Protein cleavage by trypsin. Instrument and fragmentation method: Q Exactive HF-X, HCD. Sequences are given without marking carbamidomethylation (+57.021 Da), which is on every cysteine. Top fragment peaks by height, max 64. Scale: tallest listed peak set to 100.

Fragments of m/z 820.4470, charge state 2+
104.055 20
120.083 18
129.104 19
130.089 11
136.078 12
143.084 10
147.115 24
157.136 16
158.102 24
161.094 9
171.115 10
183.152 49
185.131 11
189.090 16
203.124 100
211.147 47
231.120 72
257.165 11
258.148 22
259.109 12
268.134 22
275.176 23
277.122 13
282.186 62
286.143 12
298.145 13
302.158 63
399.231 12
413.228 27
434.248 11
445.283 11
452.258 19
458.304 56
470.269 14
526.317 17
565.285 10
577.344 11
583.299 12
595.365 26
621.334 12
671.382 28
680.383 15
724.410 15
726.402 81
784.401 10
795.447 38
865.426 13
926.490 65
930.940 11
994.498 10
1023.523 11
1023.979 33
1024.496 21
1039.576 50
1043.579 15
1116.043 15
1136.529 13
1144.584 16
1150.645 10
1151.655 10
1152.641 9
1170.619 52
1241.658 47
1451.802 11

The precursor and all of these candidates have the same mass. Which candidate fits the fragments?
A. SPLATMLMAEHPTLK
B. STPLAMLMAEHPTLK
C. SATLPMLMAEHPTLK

B, sequence STPLAMLMAEHPTLK.

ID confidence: 0.99
Peak annotations: 104.055 is immonium M, 129.104 is y(1)-H2O, 130.089 is y(1)-NH3, 147.115 is y(1), 157.136 is int. LA-CO, 161.094 is a(2), 183.152 is int. PL-CO, 185.131 is int. LA, 189.090 is b(2), 211.147 is int. PL, 258.148 is a(3), 268.134 is b(3)-H2O, 282.186 is int. PLA, 286.143 is b(3), 399.231 is b(4), 413.228 is int. PLAM, 452.258 is b(5)-H2O, 458.304 is y(4), 470.269 is b(5), 526.317 is int. PLAML, 583.299 is b(6)-H2O, 595.365 is y(5), 621.334 is y(11)++, 724.410 is y(6), 726.402 is y(13)++, 795.447 is y(7), 926.490 is y(8), 1039.576 is y(9), 1170.619 is y(10), 1241.658 is y(11), 1451.802 is y(13)